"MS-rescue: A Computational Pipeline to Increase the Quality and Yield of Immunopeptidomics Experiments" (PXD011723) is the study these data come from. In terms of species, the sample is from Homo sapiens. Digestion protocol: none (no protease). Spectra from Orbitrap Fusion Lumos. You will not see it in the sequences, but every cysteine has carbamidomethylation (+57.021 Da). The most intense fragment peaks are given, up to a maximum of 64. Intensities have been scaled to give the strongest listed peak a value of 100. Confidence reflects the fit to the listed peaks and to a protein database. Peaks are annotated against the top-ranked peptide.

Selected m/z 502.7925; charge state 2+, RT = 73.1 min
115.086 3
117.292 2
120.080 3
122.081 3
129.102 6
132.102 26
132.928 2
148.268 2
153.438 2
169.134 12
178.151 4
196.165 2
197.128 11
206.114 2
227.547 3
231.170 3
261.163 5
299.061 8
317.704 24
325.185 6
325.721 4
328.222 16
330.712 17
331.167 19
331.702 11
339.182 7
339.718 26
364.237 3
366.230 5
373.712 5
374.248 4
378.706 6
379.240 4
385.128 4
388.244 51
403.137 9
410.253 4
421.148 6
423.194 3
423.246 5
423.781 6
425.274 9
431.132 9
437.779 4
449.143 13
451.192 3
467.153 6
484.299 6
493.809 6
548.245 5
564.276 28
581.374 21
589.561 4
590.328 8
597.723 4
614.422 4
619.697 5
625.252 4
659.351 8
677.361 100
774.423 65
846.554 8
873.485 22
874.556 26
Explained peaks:
y1	132.102
int. PV-CO	169.134
int. PV	197.128
y2	231.170
y3	328.222
b6++	339.182
b7-H2O++	378.706
a4	423.194
b4	451.192
b5	564.276
int. PEHLL	590.328
b6-H2O	659.351
b6	677.361
b7	774.423
b8	873.485
Peptide call: SPEHLLPVL
Certainty: probable, 95%
Next best: none in contention
PTMs: none
Elemental formula: C47H77N11O13
Theoretical neutral mass: 1003.5702 Da
Precursor error: +0.2 ppm
Bond coverage: 5 of 8
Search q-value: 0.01
Protein: Signal recognition particle subunit SRP72 (SRP72, O76094)
Protein positions: 334-342
Species: Homo sapiens
Neutral mass: 1003.570 Da